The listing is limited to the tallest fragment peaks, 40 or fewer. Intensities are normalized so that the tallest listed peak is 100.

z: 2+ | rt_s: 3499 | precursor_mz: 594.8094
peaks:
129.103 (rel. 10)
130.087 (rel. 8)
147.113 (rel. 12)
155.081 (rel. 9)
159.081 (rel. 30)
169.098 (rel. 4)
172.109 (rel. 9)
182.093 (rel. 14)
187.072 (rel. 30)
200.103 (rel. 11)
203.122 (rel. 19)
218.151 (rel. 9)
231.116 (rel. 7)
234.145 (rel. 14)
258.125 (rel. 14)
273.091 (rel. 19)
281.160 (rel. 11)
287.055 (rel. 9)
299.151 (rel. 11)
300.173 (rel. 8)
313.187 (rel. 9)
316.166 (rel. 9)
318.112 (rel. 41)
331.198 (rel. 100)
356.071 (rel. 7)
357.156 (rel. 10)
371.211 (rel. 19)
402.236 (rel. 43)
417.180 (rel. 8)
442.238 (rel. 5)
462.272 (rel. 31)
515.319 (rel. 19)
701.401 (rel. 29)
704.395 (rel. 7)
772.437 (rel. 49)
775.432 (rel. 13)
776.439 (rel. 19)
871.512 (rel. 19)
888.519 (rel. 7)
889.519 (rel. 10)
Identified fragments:
147.11 → y1 +K
234.15 → y2 +S
331.20 → y3 +P
402.24 → y4 +A
515.32 → y5 +L
701.40 → y6 +W
772.44 → y7 +A
871.51 → y8 +V
187.07 → b2 +DA
318.11 → b3 +M
417.18 → b4 +V
129.10 → y1-H2O
130.09 → y1-NH3
313.19 → y3-H2O
169.10 → internal AP
203.12 → internal MV-CO
231.12 → internal MV
258.13 → internal AW
300.17 → internal WL
371.21 → internal AWL
Match: DAMVAWLAPSK - almost certain, 99%
Chemical formula: C54H85N13O15S
Precursor mass error: +2.8 ppm
Backbone bonds with an ion: 9 of 10
Protein: Ubiquinone/menaquinone biosynthesis C-methyltransferase UbiE (ubiE, Q576Q0)
Location: 69-79
Protein's organism: Brucella abortus
Observed mass: 1187.604 Da
Residues whose order the peaks leave open: D1-A2
Probable co-eluting peptide: QAVIAELPFAK/2 at m/z 593.85, with b2 200.10, y2 218.15, y4 462.27, y6 704.40, y7 775.43, y8 888.52

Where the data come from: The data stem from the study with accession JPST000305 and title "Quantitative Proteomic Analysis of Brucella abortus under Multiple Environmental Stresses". The material is from Brucella abortus. Conditions of this sample: strain: 104-M; material: cells. The digestion used trypsin. Instrument | Q Exactive.